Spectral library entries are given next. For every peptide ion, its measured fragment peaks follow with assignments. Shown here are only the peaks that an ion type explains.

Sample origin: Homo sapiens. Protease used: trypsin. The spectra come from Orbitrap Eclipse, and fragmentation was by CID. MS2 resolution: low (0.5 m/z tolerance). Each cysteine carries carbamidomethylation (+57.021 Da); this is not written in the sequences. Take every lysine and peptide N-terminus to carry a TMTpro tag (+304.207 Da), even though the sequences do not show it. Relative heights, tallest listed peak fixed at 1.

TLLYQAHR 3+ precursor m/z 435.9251
337.74 <0.38> <y5 2+>; 383.23 <0.49> <y3>
491.45 <0.20> <a2>; 511.32 <0.57> <y4>
519.36 <0.73> <b2>; 632.42 <1.00> <b3>
633.39 <0.20> <b3 13C>; 674.35 <0.43> <y5>
Confidence: 0.98

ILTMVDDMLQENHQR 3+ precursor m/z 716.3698
418.31 <0.36> <b1>; 528.34 <0.55> <y8 2+>
531.31 <0.42> <b2>; 554.33 <0.47> <y4>
585.88 <0.60> <y9 2+>; 604.49 <0.67> <a3>
632.49 <0.44> <b3>; 683.38 <0.77> <y5>
763.51 <1.00> <b4>; 794.40 <0.37> <y6-NH3>
811.38 <0.85> <y6>; 812.53 <0.39> <y6 13C>
922.90 <0.52> <b13 2+>; 924.47 <0.61> <y7>
977.59 <0.37> <b6>; 986.86 <0.43> <b14 2+>
1092.63 <0.92> <b7>
Confidence: 0.99